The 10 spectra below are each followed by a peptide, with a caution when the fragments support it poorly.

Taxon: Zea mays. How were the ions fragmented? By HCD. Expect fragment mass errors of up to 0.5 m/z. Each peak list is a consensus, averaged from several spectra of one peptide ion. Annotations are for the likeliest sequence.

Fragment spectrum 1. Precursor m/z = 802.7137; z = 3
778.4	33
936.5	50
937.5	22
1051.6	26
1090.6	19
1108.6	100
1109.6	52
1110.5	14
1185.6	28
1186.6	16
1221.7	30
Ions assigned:
- 778.4: y7
- 936.5: y9 +GT
- 1051.6: y10 +D
- 1108.6: y11 +G
- 1221.7: y12 +I
- 1185.6: b12
- 1090.6: y11-H2O
- 937.5: y9 M+1
- 1109.6: y11 M+1
- 1186.6: b12 M+1
Assignment: EASDAAKPESAQIGDGTGTEKSEK 0.60

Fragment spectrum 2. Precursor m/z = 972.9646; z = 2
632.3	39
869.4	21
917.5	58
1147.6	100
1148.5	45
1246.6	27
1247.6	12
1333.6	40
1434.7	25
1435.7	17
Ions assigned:
- 632.3: y6
- 917.5: y9 +GID
- 1147.6: y11 +TE
- 1246.6: y12 +V
- 1333.6: y13 +S
- 1434.7: y14 +T
- 1148.5: y11 M+1
- 1247.6: y12 M+1
- 1435.7: y14 M+1
Assignment: EYSMTSVTEGIDAIATTR 0.90
Mods: none | Calculated mass: 1943.9146 Da | Explained intensity: 95%

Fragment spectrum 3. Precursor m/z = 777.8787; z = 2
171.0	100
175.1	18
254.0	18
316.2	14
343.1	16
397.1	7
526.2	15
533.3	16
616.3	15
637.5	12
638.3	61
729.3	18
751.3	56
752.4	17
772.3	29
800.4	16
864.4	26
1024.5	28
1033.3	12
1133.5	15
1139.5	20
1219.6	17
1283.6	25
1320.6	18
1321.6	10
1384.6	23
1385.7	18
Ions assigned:
- 638.3: y6
- 751.3: y7 +L
- 864.4: y8 +L
- 1024.5: y9 +C(cam)
- 1139.5: y10 +D
- 1283.6: y12 +SG
- 1384.6: y13 +T
- 171.0: b2 +AV
- 1321.6: b13
- 254.0: b3-H2O
- 752.4: y7 M+1
- 1385.7: y13 M+1
Assignment: AVTSGDC(cam)LLIM(ox)GSSK 0.99
Mods: carbamidomethylation on C7 and oxidation on M11 | Calculated mass: 1553.7429 Da | Explained intensity: 63%

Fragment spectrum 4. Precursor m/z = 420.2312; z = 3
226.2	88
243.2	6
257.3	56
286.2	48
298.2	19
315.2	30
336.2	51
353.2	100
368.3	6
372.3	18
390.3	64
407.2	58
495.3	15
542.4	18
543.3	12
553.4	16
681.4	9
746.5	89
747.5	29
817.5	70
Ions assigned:
- 390.3: y3 +DKK
- 746.5: y6 +WVA
- 817.5: y7 +A
- 372.3: y3-H2O
- 542.4: y5-H2O
- 353.2: b3-H2O
- 495.3: b5-H2O
- 681.4: b6-H2O
- 257.3: b5 2+ or y2-H2O
- 747.5: y6 M+1
Assignment: EQLAAWVADKK 0.90
Mods: none | Calculated mass: 1257.6717 Da | Explained intensity: 58%

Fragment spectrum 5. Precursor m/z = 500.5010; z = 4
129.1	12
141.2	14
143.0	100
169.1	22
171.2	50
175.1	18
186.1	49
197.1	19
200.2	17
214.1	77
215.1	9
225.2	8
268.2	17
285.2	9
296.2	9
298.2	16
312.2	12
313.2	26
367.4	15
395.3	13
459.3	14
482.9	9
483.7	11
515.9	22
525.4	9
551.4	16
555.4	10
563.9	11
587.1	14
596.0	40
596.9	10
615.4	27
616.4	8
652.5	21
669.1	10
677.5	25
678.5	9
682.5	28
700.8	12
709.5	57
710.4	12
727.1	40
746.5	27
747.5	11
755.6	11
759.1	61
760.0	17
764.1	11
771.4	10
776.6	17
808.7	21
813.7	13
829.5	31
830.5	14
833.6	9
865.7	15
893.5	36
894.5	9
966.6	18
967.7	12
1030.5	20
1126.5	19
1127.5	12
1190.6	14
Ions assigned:
- 175.1: y1 +R
- 312.2: y2 +H
- 459.3: y3 +M(ox)
- 615.4: y5 +GV
- 746.5: y6 +M
- 893.5: y7 +F
- 1030.5: y8 +H
- 515.9: y8 2+
- 1190.6: y9 +C(cam)
- 596.0: y9 2+
- 652.5: y10 2+ +I
- 709.5: y11 2+ +N
- 759.1: y12 2+ +V
- 808.7: y13 2+ +V
- 865.7: y14 2+ +N
- 171.2: b2 +AV
- 143.0: a2
- 616.4: y5 M+1
- 747.5: y6 M+1
- 894.5: y7 M+1
Assignment: AVVNVVNIC(cam)HFMGVM(ox)HR 0.99
Mods: carbamidomethylation on C9 and oxidation on M15 | Calculated mass: 1997.9750 Da | Explained intensity: 44%

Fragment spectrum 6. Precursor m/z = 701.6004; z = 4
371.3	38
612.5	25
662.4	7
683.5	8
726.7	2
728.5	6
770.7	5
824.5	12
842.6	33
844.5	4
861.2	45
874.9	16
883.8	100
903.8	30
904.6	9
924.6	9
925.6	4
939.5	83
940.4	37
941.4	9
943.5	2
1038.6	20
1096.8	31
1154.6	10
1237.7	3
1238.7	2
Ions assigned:
- 371.3: y3 +PVR
- 612.5: y5 +LQ
- 842.6: y7 +DD
- 1237.7: y11
- 883.8: y15 2+
- 824.5: b6
- 939.5: b7 +D
- 1038.6: b8 +V
- 861.2: b14 2+
- 1096.8: b18 2+
- 874.9: y15-H2O 2+ or y15-NH3 2+
- 940.4: b7 M+1
- 1238.7: y11 M+1
Assignment: DRYPEYDVPQRFPGIQDDLQPVR 0.90
Mods: none | Calculated mass: 2802.3725 Da | Explained intensity: 81%

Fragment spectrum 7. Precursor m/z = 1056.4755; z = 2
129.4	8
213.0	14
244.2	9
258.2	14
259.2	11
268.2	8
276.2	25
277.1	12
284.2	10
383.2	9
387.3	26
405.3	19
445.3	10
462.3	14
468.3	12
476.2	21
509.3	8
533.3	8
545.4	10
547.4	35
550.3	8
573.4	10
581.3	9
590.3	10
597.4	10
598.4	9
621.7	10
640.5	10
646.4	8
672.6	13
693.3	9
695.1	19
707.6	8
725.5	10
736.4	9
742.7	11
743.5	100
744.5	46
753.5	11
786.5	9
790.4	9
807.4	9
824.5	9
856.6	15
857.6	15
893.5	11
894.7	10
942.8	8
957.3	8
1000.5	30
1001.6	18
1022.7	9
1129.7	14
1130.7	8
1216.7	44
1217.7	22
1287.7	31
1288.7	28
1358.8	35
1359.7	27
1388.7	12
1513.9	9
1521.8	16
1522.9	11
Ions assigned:
- 276.2: y2 +EK
- 405.3: y3 +E
- 476.2: y4 +A
- 547.4: y5 +A
- 646.4: y6 +V
- 743.5: y7 +P
- 856.6: y8 +L
- 1000.5: y10 +GS
- 1129.7: y11 +E
- 1216.7: y12 +S
- 1287.7: y13 +A
- 1358.8: y14 +A
- 1521.8: y15 +Y
- 462.3: b4
- 129.4: y1-H2O
- 258.2: y2-H2O
- 387.3: y3-H2O
- 725.5: y7-H2O
- 445.3: b4-NH3
- 573.4: b5-H2O
- 736.4: b6-H2O
- 807.4: b7-H2O
- 744.5: y7 M+1
- 1001.6: y10 M+1
- 1130.7: y11 M+1
- 1217.7: y12 M+1
- 1288.7: y13 M+1
- 1359.7: y14 M+1
- 1522.9: y15 M+1
Assignment: ANEM(ox)Q(deam)YAASEGSLPVAAEEK 0.70; AN(deam)EM(ox)QYAASEGSLPVAAEEK 0.25
The peaks do not settle the modification site.

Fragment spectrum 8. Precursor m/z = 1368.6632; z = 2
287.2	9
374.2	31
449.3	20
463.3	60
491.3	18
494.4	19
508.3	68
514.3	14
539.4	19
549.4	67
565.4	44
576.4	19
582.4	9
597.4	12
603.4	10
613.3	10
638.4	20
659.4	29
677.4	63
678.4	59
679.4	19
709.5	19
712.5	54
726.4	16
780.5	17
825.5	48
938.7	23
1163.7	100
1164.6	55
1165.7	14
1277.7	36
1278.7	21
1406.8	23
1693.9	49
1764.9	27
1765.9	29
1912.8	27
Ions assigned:
- 549.4: y5
- 677.4: y6 +Q
- 1163.7: y10
- 1277.7: y11 +N
- 1406.8: y12 +E
- 1693.9: y15 +GTE
- 1764.9: y16 +A
- 508.3: b5
- 712.5: b7 +FG
- 825.5: b8 +I
- 659.4: y6-H2O
- 491.3: b5-NH3
- 1164.6: y10 M+1
- 1278.7: y11 M+1
- 1765.9: y16 M+1
Assignment: AAFAFFGIFAGTEENPEFIQSVDTK 0.90
Mods: none | Calculated mass: 2735.3119 Da | Explained intensity: 58%

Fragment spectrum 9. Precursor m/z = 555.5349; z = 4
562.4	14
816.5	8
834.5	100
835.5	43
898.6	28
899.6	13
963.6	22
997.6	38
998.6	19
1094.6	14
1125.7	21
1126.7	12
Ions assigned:
- 834.5: y6
- 963.6: y7 +E
- 1094.6: y8 +M
- 898.6: b9
- 997.6: b10 +V
- 1125.7: b11 +Q
- 816.5: y6-H2O
- 835.5: y6 M+1
- 899.6: b9 M+1
- 998.6: b10 M+1
- 1126.7: b11 M+1
Assignment: AHAVHPITAVQMEWSLWSR 0.90
Mods: none | Calculated mass: 2218.1106 Da | Explained intensity: 96%

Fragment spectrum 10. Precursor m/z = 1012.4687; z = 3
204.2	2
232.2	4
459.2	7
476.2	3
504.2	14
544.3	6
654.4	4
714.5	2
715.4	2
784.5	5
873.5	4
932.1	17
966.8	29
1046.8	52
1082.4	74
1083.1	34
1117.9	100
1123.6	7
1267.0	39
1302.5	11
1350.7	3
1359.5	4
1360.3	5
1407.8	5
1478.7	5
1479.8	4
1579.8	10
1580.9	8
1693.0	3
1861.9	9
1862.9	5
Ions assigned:
- 1123.6: y10
- 1350.7: y12 +AR
- 1407.8: y13 +G
- 1478.7: y14 +A
- 1579.8: y15 +T
- 1693.0: y16 +I
- 966.8: y19 2+ +APA
- 1046.8: y20 2+ +C(cam)
- 1082.4: y21 2+ +A
- 1117.9: y22 2+ +A
- 1267.0: y25 2+ +GQL
- 1302.5: y26 2+ +A
- 1359.5: y27 2+ +N
- 504.2: b5
- 873.5: b9
- 544.3: b6-NH3
- 784.5: b8-H2O
- 476.2: a5
- 1479.8: y14 M+1
- 1580.9: y15 M+1
Assignment: ASC(cam)NAGQLAAC(cam)APAITAGARPSASC(cam)C(cam)SNLK 0.90
Mods: carbamidomethylation on C3, carbamidomethylation on C11, carbamidomethylation on C25 and carbamidomethylation on C26 | Calculated mass: 3034.3841 Da | Explained intensity: 81%